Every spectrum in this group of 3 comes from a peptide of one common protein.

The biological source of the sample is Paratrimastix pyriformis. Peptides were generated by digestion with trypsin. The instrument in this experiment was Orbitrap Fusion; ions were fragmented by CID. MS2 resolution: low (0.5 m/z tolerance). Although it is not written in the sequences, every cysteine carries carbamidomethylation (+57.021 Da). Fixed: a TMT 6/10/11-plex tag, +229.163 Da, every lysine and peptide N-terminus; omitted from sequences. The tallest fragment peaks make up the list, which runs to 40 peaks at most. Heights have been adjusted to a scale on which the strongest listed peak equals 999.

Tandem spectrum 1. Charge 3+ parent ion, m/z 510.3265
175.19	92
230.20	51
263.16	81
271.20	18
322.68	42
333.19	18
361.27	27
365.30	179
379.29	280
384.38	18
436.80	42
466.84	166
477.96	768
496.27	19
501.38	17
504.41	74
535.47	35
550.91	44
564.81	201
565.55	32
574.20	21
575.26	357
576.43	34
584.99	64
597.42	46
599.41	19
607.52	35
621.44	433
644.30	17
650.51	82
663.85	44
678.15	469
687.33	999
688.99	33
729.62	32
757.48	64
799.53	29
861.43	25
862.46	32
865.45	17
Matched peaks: y6^2 (477.96), b8^2 (678.15), b7^2 (621.44), b3 (575.26), b6^2 (564.81), b4^2 (466.84), y1 (175.19), precursor-H2O^3 (504.41), y8^2 (584.99), y5 (597.42), y7^2 (535.47), b3 isotope (576.43), b1 (361.27)
Rank 1: MVDKPVLLR - 99%

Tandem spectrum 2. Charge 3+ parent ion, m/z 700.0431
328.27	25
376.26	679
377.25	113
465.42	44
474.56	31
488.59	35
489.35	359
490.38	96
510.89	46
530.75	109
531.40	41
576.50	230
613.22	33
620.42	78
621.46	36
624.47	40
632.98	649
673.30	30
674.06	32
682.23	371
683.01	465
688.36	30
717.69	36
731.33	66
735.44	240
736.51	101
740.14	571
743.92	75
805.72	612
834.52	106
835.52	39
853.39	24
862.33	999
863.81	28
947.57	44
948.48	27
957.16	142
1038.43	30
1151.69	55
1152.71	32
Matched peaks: b14^2 (862.33), y1 (376.26), b10^2 (632.98), b13^2 (805.72), b12^2 (740.14), b11^2 (682.23), y2 (489.35), y4 (735.44), b9^2 (576.50), y7^2 (530.75), y5 (834.52), y4 isotope (736.51), y2 isotope (490.38), y3 (620.42), b9 (1151.69), b8-H2O^2 (510.89), y6 (947.57), y5 isotope (835.52), y3 isotope (621.46), b9 isotope (1152.71), b8 (1038.43), y6 isotope (948.48)
Rank 1: M[Oxidation]ANGGTTCILVDMLK - 99%

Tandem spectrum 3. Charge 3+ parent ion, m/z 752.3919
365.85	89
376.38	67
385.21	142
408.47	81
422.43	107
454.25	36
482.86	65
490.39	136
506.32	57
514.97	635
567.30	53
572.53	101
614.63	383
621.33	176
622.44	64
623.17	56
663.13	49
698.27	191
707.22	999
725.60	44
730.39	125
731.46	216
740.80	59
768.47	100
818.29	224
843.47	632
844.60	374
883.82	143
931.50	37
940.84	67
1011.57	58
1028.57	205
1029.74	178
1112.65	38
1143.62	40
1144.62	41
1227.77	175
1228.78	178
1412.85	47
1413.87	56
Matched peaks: y10^2 (707.22), y6^2 (514.97), b5 (843.47), b9^2 (614.63), b5 isotope (844.60), b12^2 (818.29), y6 (1028.57), y3 (621.33), b9 (1227.77), b13^2 (883.82), y2 (490.39), b4 (730.39), b5^2 (422.43), y7^2 (572.53), y4 (768.47), b4^2 (365.85), y1 (376.38), y3 isotope (622.44), b7^2 (506.32), y8^2 (623.17), b3 (567.30), b10^2 (663.13), y10 (1412.85), y7 (1143.62), b8 (1112.65), y5 (931.50), b2 (454.25)
Rank 1: SHLYIPATDPYM[Oxidation]MNK - 98%

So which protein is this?
Citrate lyase alpha chain (PAPYR_9652, A0ABQ8U7X2).

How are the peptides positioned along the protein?
MANGGTTCILVDMLK (323-337), SHLYIPATDPYMMNK (703-717), MVDKPVLLR (967-975).

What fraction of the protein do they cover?
The sequence coverage is 39 of 1005 residues, equal to 4%.